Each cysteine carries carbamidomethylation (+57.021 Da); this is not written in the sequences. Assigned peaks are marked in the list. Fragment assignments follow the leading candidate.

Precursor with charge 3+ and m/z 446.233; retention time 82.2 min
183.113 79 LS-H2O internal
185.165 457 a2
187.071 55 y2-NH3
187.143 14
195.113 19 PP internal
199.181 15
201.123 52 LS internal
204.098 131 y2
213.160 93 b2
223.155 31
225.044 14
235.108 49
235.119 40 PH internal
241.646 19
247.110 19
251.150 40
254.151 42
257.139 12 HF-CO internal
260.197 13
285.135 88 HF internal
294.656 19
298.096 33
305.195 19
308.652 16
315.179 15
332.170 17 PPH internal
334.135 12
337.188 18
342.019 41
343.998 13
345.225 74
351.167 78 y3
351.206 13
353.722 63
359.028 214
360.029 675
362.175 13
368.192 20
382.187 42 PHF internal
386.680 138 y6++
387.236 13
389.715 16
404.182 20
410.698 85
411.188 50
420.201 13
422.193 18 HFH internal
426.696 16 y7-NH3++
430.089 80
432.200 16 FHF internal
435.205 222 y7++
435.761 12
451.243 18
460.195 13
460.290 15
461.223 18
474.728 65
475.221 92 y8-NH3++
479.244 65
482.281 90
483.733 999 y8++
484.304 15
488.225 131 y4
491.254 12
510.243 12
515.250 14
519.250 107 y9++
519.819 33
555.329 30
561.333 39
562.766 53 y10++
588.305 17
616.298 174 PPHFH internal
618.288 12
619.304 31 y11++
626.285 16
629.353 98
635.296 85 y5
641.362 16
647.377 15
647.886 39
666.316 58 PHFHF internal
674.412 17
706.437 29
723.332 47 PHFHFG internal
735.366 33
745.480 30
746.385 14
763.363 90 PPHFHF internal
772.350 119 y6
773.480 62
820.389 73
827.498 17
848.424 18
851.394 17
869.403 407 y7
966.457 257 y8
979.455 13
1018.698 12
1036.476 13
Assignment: VLSAPPHFHFGQ, 99%
PTMs: none
Elemental formula: C64H89N17O15
Explained intensity: 60%
Bonds covered: 10 of 11
Protein match: Elongation factor 1-gamma (EEF1G, P26641)
Species: Homo sapiens

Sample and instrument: Origin (species): Homo sapiens. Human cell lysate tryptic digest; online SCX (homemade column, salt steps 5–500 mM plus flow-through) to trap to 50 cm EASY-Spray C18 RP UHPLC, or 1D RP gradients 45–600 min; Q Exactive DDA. The sample: run type: fraction series; material: cell lysate tryptic digest; method: 2D SCX-RP UHPLC-MS/MS, long gradients; fraction: SCX 500 mM salt step. Peptides were fragmented with HCD.